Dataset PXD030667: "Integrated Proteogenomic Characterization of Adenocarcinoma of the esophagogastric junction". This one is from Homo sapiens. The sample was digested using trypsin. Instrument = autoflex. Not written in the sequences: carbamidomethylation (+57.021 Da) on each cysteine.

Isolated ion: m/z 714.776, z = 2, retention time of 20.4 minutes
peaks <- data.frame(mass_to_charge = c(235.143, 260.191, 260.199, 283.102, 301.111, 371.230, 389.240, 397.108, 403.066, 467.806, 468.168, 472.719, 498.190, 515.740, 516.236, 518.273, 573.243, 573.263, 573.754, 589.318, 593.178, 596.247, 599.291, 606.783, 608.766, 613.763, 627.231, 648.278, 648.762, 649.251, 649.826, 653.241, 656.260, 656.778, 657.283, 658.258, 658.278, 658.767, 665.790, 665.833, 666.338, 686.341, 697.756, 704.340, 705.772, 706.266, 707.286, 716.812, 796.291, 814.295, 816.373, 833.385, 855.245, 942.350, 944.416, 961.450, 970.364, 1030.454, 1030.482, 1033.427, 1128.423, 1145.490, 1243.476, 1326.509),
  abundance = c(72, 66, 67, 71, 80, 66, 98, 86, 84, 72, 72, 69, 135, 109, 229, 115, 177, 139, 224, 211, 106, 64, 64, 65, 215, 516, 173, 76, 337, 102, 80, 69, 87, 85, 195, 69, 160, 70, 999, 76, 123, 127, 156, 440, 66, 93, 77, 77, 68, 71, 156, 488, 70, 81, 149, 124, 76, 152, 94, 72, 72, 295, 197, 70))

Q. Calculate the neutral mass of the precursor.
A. 1427.537 Da [(m/z − 1.00728) × 2].

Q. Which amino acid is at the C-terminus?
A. Lysine, symbol K.

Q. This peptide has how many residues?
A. The peptide has 12 residues.

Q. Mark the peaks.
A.
260.199,y2
283.102,b3-H2O
301.111,b3
371.230,y3-H2O
389.240,y3
472.719,y8-NH3++
498.190,b5-H3PO4
515.740,y9-H3PO4++
518.273,y4
573.243,y10-H3PO4++
589.318,y5
608.766,y11-H3PO4++
627.231,b6-H3PO4
648.762,y11-H2O++
649.251,y11-NH3++
665.790,precursor-H3PO4++
686.341,y6-H2O
704.340,y6
705.772,precursor-H2O++
706.266,precursor-NH3++
816.373,y7-NH3
833.385,y7
942.350,b9-H3PO4
944.416,y8-NH3
961.450,y8
1030.482,y9-H3PO4
1145.490,y10-H3PO4
1243.476,y10

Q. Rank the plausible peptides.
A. NADS(ph)QEDAEELK
Posterior probability: 99%

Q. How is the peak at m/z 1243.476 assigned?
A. m/z 1243.476, ion y10, the last 10 residues (DSQEDAEELK), charge 1+.

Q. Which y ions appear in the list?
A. y2, y3, y4, y5, y6, y7, y8 and y10.

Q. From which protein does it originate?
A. Junctional cadherin 5-associated protein (JCAD, Q9P266), residues 1278 to 1289.

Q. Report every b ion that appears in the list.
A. b3.